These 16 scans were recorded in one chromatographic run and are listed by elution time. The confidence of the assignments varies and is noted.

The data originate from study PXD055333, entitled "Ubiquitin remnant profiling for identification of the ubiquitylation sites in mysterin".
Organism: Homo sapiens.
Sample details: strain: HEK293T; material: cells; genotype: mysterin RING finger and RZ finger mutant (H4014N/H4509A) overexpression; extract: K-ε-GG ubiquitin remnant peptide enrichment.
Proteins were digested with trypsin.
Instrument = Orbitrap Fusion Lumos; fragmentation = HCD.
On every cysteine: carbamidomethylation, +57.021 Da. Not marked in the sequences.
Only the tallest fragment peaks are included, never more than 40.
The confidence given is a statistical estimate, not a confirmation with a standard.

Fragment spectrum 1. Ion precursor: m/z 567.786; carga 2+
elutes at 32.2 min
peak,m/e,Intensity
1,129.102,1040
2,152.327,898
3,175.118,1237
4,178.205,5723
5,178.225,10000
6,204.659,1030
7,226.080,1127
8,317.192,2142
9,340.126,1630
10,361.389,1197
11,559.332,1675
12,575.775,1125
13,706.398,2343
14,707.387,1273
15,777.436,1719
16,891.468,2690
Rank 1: ENNAFK[+114.0429]AAR - 0.99
Mods: a diglycine remnant of ubiquitin on K6
Bonds covered: 6 of 8
Observed mass: 1133.557 Da
Fragment annotation: 175.118: y1; 226.080: b2-H2O; 317.192: y3; 340.126: b3-H2O; 559.332: y4; 706.398: y5; 777.436: y6; 891.468: y7

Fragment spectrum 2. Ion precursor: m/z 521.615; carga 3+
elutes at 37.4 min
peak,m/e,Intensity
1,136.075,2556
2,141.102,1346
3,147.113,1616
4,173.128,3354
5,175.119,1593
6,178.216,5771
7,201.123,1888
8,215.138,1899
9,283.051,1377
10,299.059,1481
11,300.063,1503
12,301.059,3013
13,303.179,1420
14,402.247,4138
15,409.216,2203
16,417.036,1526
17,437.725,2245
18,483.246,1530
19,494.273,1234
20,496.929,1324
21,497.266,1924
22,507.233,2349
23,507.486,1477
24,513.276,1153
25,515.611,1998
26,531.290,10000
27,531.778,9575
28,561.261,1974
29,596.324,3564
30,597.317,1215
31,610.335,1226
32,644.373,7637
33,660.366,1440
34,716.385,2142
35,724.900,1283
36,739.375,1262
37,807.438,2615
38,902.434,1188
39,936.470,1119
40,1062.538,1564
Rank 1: QK[+114.0429]KQEYLEVQR - 0.60 or QKK[+114.0429]QEYLEVQR - 0.35
Observed mass: 1561.823 Da
Fragment annotation (top candidate): 136.075: immonium Y; 175.119: y1; 303.179: y2; 402.247: y3; 513.276: y4-H2O; 515.611: parent-H2O+++; 531.290: y4; 610.335: b4-NH3; 644.373: y5; 739.375: b5-NH3; 807.438: y6; 902.434: b6-NH3

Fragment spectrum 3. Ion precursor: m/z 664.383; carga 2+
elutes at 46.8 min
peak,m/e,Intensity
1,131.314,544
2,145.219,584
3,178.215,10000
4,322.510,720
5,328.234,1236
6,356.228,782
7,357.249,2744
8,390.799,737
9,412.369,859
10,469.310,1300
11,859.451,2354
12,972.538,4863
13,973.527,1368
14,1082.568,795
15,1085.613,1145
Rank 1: K[+114.0429]LLSESAQPLK - 0.90
Mods: a diglycine remnant of ubiquitin on K1
Bonds covered: 4 of 10
Observed mass: 1326.751 Da
Fragment annotation: 328.234: a2; 356.228: b2; 357.249: y3; 469.310: b3; 859.451: y8; 972.538: y9; 1085.613: y10

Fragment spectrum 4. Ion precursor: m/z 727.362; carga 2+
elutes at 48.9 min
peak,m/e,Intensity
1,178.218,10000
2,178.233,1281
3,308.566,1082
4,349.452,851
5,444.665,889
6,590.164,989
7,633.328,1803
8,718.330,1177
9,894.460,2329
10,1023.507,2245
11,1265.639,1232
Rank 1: TSK[+114.0429]EGVDESFIK - 0.90
Mods: a diglycine remnant of ubiquitin on K3
Bonds covered: 3 of 11
Observed mass: 1452.709 Da
Fragment annotation: 633.328: y10++; 894.460: y8; 1023.507: y9; 1265.639: y10

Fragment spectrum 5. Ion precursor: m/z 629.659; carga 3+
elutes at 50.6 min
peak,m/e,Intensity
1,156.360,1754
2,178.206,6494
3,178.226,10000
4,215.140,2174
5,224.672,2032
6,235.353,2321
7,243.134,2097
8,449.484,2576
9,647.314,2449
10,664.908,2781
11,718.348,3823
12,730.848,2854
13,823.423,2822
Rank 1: LEALK[+114.0429]EGGGSLAEYHAK - 0.90
Mods: a diglycine remnant of ubiquitin on K5
Bonds covered: 4 of 16
Observed mass: 1885.955 Da
Fragment annotation: 215.140: a2; 243.134: b2; 647.314: y5; 718.348: y6; 730.848: y13++

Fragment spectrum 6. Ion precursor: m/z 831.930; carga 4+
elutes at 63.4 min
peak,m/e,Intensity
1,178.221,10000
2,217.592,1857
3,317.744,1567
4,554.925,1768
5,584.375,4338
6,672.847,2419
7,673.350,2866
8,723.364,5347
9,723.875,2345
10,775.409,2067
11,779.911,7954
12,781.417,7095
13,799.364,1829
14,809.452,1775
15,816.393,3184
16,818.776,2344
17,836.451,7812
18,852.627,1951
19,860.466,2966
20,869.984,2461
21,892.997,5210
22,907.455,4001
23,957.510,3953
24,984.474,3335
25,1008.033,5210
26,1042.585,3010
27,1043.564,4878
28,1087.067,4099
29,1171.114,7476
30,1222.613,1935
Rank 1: ADK[+114.0429]ASASAPAPASATEILLTPAREEQPPQHR - 0.90
Mods: a diglycine remnant of ubiquitin on K3
Bonds covered: 11 of 30
Observed mass: 3323.691 Da
Fragment annotation: 672.847: y11++; 673.350: y11++ iso1; 723.364: y12++; 779.911: y13++; 799.364: b8-NH3; 816.393: b8; 836.451: y14++; 892.997: y15++; 957.510: y16++; 984.474: b10; 1008.033: y17++; 1043.564: y18++; 1087.067: y19++; 1171.114: y21++

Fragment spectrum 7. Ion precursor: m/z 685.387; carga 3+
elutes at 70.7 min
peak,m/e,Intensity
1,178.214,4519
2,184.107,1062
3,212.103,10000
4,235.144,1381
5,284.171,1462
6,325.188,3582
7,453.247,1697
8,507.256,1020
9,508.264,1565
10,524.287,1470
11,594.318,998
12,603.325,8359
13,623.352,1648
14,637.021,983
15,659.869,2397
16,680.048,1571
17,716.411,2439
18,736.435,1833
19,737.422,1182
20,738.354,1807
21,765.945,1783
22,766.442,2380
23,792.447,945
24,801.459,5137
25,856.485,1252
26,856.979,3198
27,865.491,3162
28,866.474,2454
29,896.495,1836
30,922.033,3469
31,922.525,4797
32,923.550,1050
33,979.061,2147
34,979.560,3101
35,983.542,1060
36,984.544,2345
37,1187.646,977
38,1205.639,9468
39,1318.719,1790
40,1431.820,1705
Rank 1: GRNHPDFPKRLLTAYIR - 0.60 or other - 0.40
Observed mass: 2053.139 Da
Fragment annotation: 594.318: b10-H2O++; 603.325: b10++; 623.352: y5; 659.869: b11++; 716.411: b12++; 736.435: y6; 1187.646: b10-H2O; 1205.639: b10; 1318.719: b11; 1431.820: b12

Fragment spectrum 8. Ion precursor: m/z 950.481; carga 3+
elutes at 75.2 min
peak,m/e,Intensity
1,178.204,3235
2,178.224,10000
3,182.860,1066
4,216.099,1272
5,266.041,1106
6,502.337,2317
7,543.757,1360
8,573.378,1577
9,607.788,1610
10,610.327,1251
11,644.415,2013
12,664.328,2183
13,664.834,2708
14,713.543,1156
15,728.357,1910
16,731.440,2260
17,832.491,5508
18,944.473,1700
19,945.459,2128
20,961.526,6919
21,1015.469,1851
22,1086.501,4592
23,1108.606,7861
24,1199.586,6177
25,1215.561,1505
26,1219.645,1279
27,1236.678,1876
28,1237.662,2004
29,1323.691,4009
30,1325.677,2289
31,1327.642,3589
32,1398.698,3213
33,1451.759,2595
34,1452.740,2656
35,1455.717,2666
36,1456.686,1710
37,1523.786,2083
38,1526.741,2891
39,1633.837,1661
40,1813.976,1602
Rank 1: LSELDDRADALQAGASQFETSAAK[+114.0429]LK - 0.99
Mods: a diglycine remnant of ubiquitin on K24
Bonds covered: 15 of 25
Observed mass: 2848.421 Da
Fragment annotation: 216.099: internal-SQ; 502.337: y3; 543.757: b10++; 573.378: y4; 610.327: y10-NH3++; 644.415: y5; 664.328: b12++; 664.834: b12++ iso1; 728.357: b14++; 731.440: y6; 832.491: y7; 944.473: parent-H2O+++; 961.526: y8; 1015.469: b9; 1086.501: b10; 1108.606: y9; 1199.586: b11; 1219.645: y10-NH3; 1236.678: y10; 1323.691: y11; 1327.642: b12; 1398.698: b13; 1451.759: y13; 1455.717: b14; 1526.741: b15; 1633.837: y15-NH3

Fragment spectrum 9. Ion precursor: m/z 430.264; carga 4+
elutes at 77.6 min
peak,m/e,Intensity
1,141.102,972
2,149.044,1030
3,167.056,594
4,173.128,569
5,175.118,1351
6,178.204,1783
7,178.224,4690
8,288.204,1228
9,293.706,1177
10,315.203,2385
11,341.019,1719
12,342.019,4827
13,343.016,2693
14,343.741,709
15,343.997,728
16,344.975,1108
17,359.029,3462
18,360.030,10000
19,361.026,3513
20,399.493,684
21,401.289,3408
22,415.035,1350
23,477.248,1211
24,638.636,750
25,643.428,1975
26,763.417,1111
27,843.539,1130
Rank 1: TPLHEIALSIK[+114.0429]LLR - 0.90
Mods: a diglycine remnant of ubiquitin on K11
Bonds covered: 5 of 13
Observed mass: 1717.027 Da
Fragment annotation: 175.118: y1; 288.204: y2; 401.289: y3; 643.428: y4; 843.539: y6

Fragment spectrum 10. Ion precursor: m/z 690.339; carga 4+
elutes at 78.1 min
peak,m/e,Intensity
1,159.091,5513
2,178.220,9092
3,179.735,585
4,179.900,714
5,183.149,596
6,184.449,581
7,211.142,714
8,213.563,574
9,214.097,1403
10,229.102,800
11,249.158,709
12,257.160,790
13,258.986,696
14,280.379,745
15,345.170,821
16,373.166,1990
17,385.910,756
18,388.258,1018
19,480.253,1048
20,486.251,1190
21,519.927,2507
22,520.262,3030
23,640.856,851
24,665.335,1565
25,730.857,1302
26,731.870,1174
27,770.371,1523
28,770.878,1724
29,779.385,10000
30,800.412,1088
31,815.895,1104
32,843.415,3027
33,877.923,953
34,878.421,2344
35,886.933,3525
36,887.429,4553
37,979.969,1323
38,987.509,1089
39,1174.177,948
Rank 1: WWIVGSAWSGAPMIDNSHHTHLQK - 0.90
Mods: none
Bonds covered: 10 of 23
Observed mass: 2757.327 Da
Fragment annotation: 159.091: immonium W; 229.102: internal-PM; 257.160: y2-H2O; 345.170: a2; 373.166: b2; 388.258: y3; 486.251: b3; 519.927: y13+++; 520.262: y13+++ iso1; 665.335: y11++; 730.857: y12++; 770.371: y13-H2O++; 770.878: y13-NH3++; 779.385: y13++; 800.412: b7; 843.415: y15++; 877.923: y16-H2O++; 878.421: y16-NH3++; 886.933: y16++; 887.429: y16++ iso1; 979.969: y17++; 987.509: y8

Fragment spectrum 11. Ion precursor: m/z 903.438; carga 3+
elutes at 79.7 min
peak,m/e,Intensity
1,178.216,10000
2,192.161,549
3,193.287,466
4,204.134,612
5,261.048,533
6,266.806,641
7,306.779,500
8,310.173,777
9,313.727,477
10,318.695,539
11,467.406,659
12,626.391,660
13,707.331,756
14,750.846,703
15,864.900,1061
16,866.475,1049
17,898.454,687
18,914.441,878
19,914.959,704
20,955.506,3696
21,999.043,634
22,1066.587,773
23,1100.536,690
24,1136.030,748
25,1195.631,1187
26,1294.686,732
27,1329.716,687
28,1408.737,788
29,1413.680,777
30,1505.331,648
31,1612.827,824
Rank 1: [-17.0265]-QVVEAEK[+114.0429]VVESPDFSKDEDYLGK - 0.90
Mods: cyclisation to pyroglutamate on the N-terminus and a diglycine remnant of ubiquitin on K7
Bonds covered: 6 of 22
Observed mass: 2707.292 Da
Fragment annotation: 204.134: y2; 310.173: b3; 707.331: y12++; 750.846: y13++; 864.900: y15++; 914.441: y16++

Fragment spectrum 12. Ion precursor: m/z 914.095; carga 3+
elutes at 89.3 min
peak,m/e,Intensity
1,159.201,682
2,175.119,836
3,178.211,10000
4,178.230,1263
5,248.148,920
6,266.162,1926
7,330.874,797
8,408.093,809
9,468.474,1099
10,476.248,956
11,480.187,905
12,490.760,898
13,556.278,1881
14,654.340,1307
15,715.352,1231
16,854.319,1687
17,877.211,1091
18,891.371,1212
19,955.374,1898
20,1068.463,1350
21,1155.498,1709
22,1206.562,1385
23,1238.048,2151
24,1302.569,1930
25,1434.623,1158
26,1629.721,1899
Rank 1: HKPFVSHFMPVMFSLTWDM[+15.9949]ACR - 0.90
Mods: oxidation on M19
Bonds covered: 10 of 21
Observed mass: 2739.263 Da
Fragment annotation: 175.119: y1; 248.148: b2-H2O; 266.162: b2; 490.760: b8++; 556.278: b9++; 654.340: b11++; 715.352: internal-PFVSHF; 854.319: y6; 955.374: y7; 1068.463: y8; 1155.498: y9; 1238.048: y20++; 1302.569: y10; 1629.721: y13

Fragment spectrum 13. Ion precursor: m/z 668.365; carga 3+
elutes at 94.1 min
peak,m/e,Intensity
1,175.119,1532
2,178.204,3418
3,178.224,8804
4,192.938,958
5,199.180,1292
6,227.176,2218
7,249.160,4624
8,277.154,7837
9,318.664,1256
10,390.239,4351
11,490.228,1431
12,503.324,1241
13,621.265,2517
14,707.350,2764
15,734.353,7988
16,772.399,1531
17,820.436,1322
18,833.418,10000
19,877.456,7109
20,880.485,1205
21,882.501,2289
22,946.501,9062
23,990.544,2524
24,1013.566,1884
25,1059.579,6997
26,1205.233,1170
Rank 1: K[+114.0429]ILDIANMLGLSNTVMR - 0.90
Mods: a diglycine remnant of ubiquitin on K1
Bonds covered: 6 of 16
Observed mass: 2002.073 Da
Fragment annotation: 175.119: y1; 707.350: y6; 820.436: y7; 877.456: y8; 882.501: b7; 990.544: y9

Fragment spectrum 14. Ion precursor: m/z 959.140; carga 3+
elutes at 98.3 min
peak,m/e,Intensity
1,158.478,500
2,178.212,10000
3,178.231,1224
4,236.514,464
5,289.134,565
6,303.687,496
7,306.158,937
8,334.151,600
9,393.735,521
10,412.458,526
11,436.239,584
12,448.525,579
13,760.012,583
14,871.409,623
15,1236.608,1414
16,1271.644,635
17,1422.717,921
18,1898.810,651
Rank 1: WFGFLEAQQAFQSVGTK[+114.0429]WDVSTTK - 0.60 or other - 0.40
Observed mass: 2874.398 Da
Fragment annotation: 306.158: a2; 334.151: b2; 436.239: y4; 1236.608: y10; 1271.644: y22++; 1422.717: y12

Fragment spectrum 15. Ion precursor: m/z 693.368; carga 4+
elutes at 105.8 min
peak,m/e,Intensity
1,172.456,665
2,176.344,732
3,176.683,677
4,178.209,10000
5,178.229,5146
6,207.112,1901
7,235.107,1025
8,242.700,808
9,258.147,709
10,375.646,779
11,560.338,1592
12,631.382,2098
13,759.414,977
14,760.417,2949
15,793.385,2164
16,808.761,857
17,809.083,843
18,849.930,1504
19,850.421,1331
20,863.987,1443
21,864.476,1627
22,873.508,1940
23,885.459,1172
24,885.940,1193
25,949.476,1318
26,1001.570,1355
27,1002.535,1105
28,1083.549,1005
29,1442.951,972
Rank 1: KSLEGDLEDLK[+114.0429]DQIAQLEASLAAAK - 0.55 or K[+114.0429]SLEGDLEDLKDQIAQLEASLAAAK - 0.30
Observed mass: 2769.443 Da
Fragment annotation (top candidate): 258.147: b5++; 560.338: y6; 631.382: y7; 760.417: y8; 793.385: b13++; 849.930: b14++; 873.508: y9; 885.459: b15++; 949.476: b16++; 1001.570: y10

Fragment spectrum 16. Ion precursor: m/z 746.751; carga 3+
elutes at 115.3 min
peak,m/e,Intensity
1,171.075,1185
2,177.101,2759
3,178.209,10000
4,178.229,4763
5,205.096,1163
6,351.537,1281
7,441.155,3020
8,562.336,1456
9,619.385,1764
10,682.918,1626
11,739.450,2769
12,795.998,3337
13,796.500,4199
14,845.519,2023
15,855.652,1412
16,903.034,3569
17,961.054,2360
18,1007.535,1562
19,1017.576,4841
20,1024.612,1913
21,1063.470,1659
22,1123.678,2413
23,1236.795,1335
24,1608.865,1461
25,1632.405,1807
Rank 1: GFNDDVLLQIVHFLLNRPK - 0.90
Mods: none
Bonds covered: 8 of 18
Observed mass: 2237.231 Da
Fragment annotation: 177.101: a2; 205.096: b2; 562.336: y9++; 682.918: y11++; 739.450: y12++; 795.998: y13++; 796.500: y13++ iso1; 845.519: y14++; 903.034: y15++; 1017.576: y17++; 1024.612: y8; 1123.678: y9